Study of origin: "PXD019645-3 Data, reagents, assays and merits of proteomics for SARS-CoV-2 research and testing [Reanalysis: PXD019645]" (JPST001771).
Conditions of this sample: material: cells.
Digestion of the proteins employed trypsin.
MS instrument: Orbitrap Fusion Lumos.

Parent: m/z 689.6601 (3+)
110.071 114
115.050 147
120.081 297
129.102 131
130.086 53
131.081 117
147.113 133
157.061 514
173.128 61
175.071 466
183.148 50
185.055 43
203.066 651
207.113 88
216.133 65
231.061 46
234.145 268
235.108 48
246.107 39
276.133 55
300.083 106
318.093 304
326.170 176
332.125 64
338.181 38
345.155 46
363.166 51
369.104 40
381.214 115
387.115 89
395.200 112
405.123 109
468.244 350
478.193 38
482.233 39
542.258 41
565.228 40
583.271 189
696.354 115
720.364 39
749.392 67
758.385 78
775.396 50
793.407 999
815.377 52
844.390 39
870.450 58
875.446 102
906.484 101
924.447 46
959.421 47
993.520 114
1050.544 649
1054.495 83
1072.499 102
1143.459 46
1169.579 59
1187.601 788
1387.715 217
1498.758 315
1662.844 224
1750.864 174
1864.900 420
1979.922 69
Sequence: SDDSFQSLHGSLPLDSFSK
Est. probability: 99%
Lower-ranked matches: none
Modified residues: none; Theoretical neutral mass: 2065.9593 Da; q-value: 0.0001; Precursor neutral mass: 2065.958 Da; Order taken from the database: S7-L8
Ion assignments:
m/z 147.113: y1
m/z 234.145: y2
m/z 381.214: y3
m/z 468.244: y4
m/z 583.271: y5
m/z 696.354: y6
m/z 793.407: y7
m/z 906.484: y8
m/z 993.520: y9
m/z 1050.544: y10
m/z 1187.601: y11
m/z 1387.715: y13
m/z 758.385: y14(2+)
m/z 1662.844: y15
m/z 875.446: y16(2+)
m/z 1864.900: y17
m/z 1979.922: y18
m/z 203.066: b2
m/z 318.093: b3
m/z 405.123: b4
m/z 129.102: y1-18
m/z 130.086: y1-17
m/z 216.133: y2-18
m/z 775.396: y7-18
m/z 1498.758: y14-17
m/z 749.392: y14-18(2+)
m/z 924.447: y17-17(2+)
m/z 185.055: b2-18
m/z 300.083: b3-18
m/z 387.115: b4-18
m/z 1143.459: b11-18
m/z 175.071: a2
m/z 207.113: int(SF-28)
m/z 231.061: int(DD)
m/z 235.108: int(SF)
m/z 276.133: int(FQ)
m/z 326.170: int(PLD)
m/z 338.181: int(SLH)
m/z 345.155: int(SFQ-18)
m/z 363.166: int(SFQ)
m/z 395.200: int(SLHG)
m/z 478.193: int(DSFQ)
m/z 110.071: imm H
m/z 120.081: imm F